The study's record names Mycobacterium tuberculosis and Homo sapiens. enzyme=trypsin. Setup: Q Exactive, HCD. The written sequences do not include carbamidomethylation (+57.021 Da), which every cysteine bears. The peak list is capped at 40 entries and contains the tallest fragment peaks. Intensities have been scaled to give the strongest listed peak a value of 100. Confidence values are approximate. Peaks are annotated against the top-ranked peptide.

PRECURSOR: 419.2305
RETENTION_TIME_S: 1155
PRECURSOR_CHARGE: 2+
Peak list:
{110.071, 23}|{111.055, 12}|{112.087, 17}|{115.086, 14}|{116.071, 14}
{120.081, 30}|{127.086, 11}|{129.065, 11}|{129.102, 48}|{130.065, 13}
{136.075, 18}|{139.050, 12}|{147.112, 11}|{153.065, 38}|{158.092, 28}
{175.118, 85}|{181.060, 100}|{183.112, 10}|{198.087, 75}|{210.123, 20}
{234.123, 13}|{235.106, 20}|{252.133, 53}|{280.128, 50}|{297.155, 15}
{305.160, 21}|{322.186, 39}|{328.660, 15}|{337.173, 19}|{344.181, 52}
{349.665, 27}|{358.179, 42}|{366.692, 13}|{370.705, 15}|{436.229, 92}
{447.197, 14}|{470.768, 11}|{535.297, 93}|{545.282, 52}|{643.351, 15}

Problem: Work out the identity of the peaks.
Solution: 112.087 (immonium R-NH3) | 158.092 (y1-NH3) | 175.118 (y1) | 234.123 (b3-H2O) | 252.133 (b3) | 370.705 (y7 2+) | 643.351 (y6)

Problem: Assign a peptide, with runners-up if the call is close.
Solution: PPGPKGER, 0.98

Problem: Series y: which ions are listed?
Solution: y1, y6 and y7.

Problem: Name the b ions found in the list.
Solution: b3.

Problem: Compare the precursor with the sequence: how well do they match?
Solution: Referenced to the computed m/z of 419.2325, the error is -4.8 ppm.